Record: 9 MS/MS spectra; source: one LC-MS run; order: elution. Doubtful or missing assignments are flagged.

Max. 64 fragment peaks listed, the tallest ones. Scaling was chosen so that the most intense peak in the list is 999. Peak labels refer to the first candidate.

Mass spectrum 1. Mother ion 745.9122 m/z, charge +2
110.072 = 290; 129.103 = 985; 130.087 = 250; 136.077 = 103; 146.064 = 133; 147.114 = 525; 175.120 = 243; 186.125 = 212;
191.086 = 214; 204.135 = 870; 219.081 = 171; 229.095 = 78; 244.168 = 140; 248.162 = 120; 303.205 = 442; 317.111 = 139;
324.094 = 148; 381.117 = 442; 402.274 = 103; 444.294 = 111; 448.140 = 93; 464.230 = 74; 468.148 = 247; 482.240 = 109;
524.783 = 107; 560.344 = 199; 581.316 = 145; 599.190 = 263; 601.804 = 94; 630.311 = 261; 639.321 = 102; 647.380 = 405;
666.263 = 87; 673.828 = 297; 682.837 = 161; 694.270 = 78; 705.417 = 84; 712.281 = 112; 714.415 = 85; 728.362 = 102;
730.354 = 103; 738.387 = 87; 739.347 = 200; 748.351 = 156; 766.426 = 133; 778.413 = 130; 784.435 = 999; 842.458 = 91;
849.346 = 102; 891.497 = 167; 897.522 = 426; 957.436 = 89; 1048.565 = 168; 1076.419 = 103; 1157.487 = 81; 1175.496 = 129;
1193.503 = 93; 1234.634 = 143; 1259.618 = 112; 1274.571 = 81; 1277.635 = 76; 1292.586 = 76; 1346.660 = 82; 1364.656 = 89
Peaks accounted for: 175.120 [y1], 778.413 [y7], 891.497 [y8], 1234.634 [y11]
Shortlist: {"KKDDILSSSIQTR": "90%"}
Explained intensity: 5%

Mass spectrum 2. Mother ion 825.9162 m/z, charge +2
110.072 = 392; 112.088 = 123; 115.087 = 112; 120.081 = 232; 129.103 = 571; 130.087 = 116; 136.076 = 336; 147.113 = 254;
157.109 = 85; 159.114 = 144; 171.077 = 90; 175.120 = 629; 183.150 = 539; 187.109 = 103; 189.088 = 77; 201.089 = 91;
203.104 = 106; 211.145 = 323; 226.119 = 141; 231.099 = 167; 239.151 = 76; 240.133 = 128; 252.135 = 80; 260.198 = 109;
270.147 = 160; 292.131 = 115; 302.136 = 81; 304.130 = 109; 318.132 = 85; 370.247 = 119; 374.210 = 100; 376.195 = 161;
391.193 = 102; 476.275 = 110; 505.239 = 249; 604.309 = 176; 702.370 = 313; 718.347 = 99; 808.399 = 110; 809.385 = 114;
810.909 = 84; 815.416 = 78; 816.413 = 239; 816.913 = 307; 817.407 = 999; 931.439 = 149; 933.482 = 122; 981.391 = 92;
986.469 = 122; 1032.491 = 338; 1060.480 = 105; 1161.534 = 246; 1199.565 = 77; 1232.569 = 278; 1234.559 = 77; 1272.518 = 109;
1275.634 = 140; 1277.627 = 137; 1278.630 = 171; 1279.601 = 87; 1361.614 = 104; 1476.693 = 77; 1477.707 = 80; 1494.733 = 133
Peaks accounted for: 175.120 [y1], 376.195 [y3], 505.239 [y4], 604.309 [y5], 718.347 [y6], 1494.733 [y13], 933.482 [b8], 1275.634 [b11], 1476.693 [b13], 157.109 [y1-H2O], 1477.707 [y13-NH3], 816.913 [prec-H2O^2+], 817.407 [prec-NH3^2+], 112.088 [imm. R-NH3], 120.081 [imm. F]
Shortlist: {"RFSSINVENVESNR": "90%"}
Explained intensity: 31%

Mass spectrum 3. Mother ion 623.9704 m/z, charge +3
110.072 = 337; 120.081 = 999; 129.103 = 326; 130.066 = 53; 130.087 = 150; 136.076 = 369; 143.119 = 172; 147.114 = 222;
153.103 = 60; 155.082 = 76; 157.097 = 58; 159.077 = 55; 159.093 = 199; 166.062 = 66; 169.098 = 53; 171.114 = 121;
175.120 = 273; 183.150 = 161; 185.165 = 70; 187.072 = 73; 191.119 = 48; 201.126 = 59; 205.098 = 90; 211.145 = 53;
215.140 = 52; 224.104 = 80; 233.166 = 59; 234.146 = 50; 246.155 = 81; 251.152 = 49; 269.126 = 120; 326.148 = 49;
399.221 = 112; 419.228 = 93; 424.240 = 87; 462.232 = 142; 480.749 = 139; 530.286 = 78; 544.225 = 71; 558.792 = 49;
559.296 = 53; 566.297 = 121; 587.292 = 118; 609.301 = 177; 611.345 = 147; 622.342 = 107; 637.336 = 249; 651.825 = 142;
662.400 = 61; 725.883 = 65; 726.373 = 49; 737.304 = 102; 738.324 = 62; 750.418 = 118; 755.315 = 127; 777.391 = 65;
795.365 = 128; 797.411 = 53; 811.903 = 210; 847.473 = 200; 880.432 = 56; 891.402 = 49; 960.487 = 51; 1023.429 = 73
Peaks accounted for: 147.114 [y1], 234.146 [y2], 419.228 [y4], 566.297 [y5], 637.336 [y6], 750.418 [y7], 847.473 [y8], 424.240 [y8^2+], 544.225 [b7], 755.315 [b10], 1023.429 [b13], 129.103 [y1-H2O], 130.087 [y1-NH3], 777.391 [y17-H2O^2+], 224.104 [b3-H2O], 737.304 [b10-H2O], 157.097 [a2], 269.126 [int. PGN], 326.148 [int. GPGN], 120.081 [imm. F]
Shortlist: {"SPGGMGGPGGPGNPLAFGQSK": "90%"}
Explained intensity: 42%

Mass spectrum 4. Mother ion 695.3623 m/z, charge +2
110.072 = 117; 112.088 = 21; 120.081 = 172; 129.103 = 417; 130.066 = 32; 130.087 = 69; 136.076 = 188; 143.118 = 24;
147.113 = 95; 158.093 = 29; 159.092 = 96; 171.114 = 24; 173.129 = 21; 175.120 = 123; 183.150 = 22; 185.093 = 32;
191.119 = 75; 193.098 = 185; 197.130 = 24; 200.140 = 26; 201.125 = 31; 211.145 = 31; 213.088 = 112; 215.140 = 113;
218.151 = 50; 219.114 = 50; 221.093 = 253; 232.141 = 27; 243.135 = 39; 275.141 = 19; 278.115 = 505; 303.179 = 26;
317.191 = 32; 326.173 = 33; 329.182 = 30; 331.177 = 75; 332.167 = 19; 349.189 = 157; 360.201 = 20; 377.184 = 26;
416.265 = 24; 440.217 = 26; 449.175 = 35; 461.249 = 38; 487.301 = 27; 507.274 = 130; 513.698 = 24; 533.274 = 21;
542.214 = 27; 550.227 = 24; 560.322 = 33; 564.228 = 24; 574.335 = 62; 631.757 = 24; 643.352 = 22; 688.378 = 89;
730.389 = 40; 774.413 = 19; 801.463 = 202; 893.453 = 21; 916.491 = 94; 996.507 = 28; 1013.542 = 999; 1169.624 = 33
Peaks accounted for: 175.120 [y1], 416.265 [y4], 487.301 [y5], 574.335 [y6], 688.378 [y7], 801.463 [y8], 916.491 [y9], 1013.542 [y10], 507.274 [y10^2+], 1169.624 [y12], 221.093 [b2], 278.115 [b3], 377.184 [b4], 158.093 [y1-NH3], 996.507 [y10-NH3], 193.098 [a2], 349.189 [a4], 143.118 [int. AV-CO], 171.114 [int. AV], 185.093 [int. PD-CO], 197.130 [int. VP], 213.088 [int. PD], 326.173 [int. PDL], 329.182 [int. SAVA], 440.217 [int. PDLN], 112.088 [imm. R-NH3], 136.076 [imm. Y]
Shortlist: {"GYGVPDLNSAVAAR": "99%"}
Explained intensity: 63%

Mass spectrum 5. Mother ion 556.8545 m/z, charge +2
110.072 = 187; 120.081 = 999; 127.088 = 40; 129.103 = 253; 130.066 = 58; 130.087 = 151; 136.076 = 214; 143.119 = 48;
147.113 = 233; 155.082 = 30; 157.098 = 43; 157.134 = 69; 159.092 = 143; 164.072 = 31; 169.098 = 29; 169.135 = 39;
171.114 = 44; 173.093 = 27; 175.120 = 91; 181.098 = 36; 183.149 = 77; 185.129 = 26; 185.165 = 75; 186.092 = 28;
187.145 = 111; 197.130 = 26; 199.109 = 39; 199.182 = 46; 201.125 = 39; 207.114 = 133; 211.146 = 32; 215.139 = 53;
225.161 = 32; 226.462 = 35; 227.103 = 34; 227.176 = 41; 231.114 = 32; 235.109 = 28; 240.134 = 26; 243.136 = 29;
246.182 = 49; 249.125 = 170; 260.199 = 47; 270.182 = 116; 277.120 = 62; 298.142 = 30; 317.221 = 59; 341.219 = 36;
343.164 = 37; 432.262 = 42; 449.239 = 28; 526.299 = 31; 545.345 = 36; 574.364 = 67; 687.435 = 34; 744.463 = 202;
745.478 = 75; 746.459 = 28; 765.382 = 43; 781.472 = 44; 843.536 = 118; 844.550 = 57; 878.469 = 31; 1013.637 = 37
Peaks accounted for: 147.113 [y1], 260.199 [y2], 317.221 [y3], 574.364 [y6], 687.435 [y7], 744.463 [y8], 843.536 [y9], 1013.637 [y11], 157.098 [b2], 270.182 [b3], 130.087 [y1-NH3], 129.103 [a2]
Shortlist: {"VGIVGLGSIGLK": "99%"}
Explained intensity: 26%

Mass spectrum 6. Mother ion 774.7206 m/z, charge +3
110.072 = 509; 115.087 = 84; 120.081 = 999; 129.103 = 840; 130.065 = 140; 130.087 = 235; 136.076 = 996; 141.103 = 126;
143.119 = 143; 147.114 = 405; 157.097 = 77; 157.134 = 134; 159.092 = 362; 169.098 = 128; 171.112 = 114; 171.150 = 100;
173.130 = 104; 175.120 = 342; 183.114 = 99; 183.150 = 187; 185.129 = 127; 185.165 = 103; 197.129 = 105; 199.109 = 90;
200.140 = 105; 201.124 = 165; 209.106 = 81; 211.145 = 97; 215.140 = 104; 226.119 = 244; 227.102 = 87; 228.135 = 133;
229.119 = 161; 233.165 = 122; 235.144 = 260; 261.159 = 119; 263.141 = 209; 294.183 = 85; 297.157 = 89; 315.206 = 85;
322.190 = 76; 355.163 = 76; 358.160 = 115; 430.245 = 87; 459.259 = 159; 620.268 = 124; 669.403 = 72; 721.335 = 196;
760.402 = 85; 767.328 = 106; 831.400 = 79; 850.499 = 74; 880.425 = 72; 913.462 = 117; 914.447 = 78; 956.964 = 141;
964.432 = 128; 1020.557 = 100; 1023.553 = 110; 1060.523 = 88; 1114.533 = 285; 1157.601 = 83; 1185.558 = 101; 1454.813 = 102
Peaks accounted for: 147.114 [y1], 261.159 [y2], 760.402 [y7], 1020.557 [y9], 1157.601 [y10], 956.964 [y16^2+], 169.098 [b2], 297.157 [b3], 129.103 [y1-H2O], 130.087 [y1-NH3], 141.103 [a2], 358.160 [int. DIE], 110.072 [imm. H], 120.081 [imm. F], 159.092 [imm. W]
Shortlist: {"APQLPDDIEWHFIGNLQSNK": "90%"}
Explained intensity: 38%

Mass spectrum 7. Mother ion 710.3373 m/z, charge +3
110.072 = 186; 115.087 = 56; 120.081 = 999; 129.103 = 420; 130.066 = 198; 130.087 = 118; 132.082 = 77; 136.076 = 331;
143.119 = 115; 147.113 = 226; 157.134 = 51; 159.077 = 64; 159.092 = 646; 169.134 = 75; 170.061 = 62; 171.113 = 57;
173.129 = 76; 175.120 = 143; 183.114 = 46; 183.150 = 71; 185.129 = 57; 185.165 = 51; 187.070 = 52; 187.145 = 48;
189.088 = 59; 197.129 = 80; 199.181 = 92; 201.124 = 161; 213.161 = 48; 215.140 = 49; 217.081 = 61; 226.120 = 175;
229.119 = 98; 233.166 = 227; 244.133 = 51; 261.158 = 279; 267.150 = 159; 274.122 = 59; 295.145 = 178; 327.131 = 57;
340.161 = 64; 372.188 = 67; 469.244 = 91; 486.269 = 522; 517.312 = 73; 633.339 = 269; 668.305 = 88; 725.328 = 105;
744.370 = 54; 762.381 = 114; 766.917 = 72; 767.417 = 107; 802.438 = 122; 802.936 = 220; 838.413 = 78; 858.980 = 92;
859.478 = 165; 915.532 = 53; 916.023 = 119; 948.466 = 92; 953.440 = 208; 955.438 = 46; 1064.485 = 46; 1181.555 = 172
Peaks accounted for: 147.113 [y1], 261.158 [y2], 486.269 [y4], 633.339 [y5], 762.381 [y6], 948.466 [y7], 668.305 [b5], 725.328 [b6], 838.413 [b7], 953.440 [b8], 1181.555 [b10], 129.103 [y1-H2O], 130.087 [y1-NH3], 244.133 [y2-NH3], 372.188 [y3-NH3], 469.244 [y4-NH3], 744.370 [y6-H2O], 143.119 [int. GI-CO], 171.113 [int. GI], 201.124 [int. ID-CO], 226.120 [int. PQ], 229.119 [int. ID], 340.161 [int. PQN], 120.081 [imm. F], 136.076 [imm. Y], 159.092 [imm. W]
Shortlist: {"KYNFDGIDLDWEFPQNK": "99%"}
Explained intensity: 62%

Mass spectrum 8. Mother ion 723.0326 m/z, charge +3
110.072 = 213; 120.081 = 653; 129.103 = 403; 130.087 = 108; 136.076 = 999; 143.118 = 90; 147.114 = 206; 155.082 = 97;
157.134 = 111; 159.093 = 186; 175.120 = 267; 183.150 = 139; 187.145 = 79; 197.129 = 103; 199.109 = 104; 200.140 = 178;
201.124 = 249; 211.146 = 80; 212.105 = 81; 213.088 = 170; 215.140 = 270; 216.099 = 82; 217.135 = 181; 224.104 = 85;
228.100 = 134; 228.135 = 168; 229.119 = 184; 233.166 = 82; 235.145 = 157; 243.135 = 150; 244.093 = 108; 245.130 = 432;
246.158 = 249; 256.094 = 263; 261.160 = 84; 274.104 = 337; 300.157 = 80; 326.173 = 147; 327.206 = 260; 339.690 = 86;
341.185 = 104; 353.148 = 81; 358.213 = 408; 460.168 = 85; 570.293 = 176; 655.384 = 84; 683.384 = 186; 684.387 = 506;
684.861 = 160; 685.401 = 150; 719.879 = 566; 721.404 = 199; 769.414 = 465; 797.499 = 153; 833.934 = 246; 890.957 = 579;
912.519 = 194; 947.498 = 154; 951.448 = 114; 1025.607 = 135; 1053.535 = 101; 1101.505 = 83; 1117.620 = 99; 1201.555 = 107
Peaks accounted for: 175.120 [y1], 246.158 [y2], 339.690 [y5^2+], 719.879 [y13^2+], 769.414 [y14^2+], 833.934 [y15^2+], 890.957 [y16^2+], 947.498 [y17^2+], 274.104 [b3], 256.094 [b3-H2O], 228.135 [int. VAG], 300.157 [int. EVA], 120.081 [imm. F], 136.076 [imm. Y]
Shortlist: {"DGTLNEVAGLYAGLDRFEAR": "90%"}
Explained intensity: 39%

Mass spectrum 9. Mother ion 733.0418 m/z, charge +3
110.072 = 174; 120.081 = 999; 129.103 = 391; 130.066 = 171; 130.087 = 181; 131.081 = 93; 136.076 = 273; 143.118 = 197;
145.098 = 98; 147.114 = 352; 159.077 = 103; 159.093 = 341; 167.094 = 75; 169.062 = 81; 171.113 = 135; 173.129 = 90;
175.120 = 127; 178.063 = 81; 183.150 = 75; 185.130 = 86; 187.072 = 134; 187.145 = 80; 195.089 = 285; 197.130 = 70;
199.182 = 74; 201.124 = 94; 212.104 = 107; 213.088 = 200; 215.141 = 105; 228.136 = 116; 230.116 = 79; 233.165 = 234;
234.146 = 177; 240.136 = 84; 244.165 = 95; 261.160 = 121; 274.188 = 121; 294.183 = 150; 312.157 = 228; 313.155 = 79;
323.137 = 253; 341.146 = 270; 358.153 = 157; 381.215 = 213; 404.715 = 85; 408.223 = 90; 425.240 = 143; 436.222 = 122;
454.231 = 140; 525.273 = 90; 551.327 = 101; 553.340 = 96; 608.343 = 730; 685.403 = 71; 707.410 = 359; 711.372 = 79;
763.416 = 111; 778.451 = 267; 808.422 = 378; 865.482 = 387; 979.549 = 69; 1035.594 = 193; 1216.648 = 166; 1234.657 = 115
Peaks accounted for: 147.114 [y1], 261.160 [y2], 131.081 [y2^2+], 711.372 [y6], 808.422 [y7], 404.715 [y7^2+], 129.103 [y1-H2O], 130.087 [y1-NH3], 145.098 [a2], 228.136 [int. LGG], 120.081 [imm. F], 136.076 [imm. Y], 159.093 [imm. W]
Shortlist: {"ATNFLLGGWWSGVPSLSYNK": "60%"}

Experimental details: Peptides were generated by digestion with trypsin. Fragment ions were generated by HCD.